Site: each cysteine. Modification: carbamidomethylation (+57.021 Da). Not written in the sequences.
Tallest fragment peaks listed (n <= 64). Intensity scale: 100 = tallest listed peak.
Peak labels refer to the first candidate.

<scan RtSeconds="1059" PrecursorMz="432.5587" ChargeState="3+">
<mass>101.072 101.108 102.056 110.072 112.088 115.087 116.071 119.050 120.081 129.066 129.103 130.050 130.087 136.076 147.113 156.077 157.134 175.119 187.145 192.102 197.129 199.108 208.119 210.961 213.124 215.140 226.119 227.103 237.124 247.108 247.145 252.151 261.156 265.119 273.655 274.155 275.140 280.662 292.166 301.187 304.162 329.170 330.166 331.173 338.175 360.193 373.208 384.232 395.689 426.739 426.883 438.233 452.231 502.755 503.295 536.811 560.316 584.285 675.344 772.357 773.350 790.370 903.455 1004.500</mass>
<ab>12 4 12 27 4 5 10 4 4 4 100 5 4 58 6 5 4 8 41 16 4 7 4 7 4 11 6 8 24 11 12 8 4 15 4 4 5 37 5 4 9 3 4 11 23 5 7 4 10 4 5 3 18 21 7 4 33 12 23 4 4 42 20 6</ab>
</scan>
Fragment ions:
- y2+, 304.162
- y4+, 503.295
- y4++, 252.151
- y5+, 560.316
- y5++, 280.662
- y6+, 675.344
- y6++, 338.175
- y7+, 790.370
- y7++, 395.689
- y8+, 903.455
- y8++, 452.231
- y9+, 1004.500
- y9++, 502.755
- y10++, 584.285
- b2+, 292.166
- y1-H2O+, 130.050
- y3-NH3++, 208.119
- y6-H2O++, 329.170
- y7-H2O+, 772.357
- y7-NH3+, 773.350
- b2-H2O+, 274.155
- b2-NH3+, 275.140
- a1+, 101.108
- precursor-NH3+++, 426.883
- internal GA-CO, 101.072
- internal GA, 129.066
- internal TL-CO, 187.145
- internal TL-H2O, 197.129
- internal TL, 215.140
- internal YT-CO, 237.124
- internal YT-H2O, 247.108
- internal YT, 265.119
- internal TLD, 330.166
- imm. E, 102.056
- imm. R-NH3, 112.088
- imm. Y, 136.076
Match: KYTLDDGAKRE, probability 99%
PTMs: none | Calculated monoisotopic mass: 1294.6517 Da | Mass error: +2.0 ppm | Neutral mass: 1294.654 Da | Order not shown by the fragments: A8-K9, R10-E11

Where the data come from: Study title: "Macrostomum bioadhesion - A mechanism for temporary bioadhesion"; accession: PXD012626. Organism: Macrostomum lignano. Sample details: strain: DV1; material: tail tissue; extract: deglycosylated. Protease for the digest: Lys-N. Peptides were fragmented with HCD and the spectra were recorded on Q Exactive.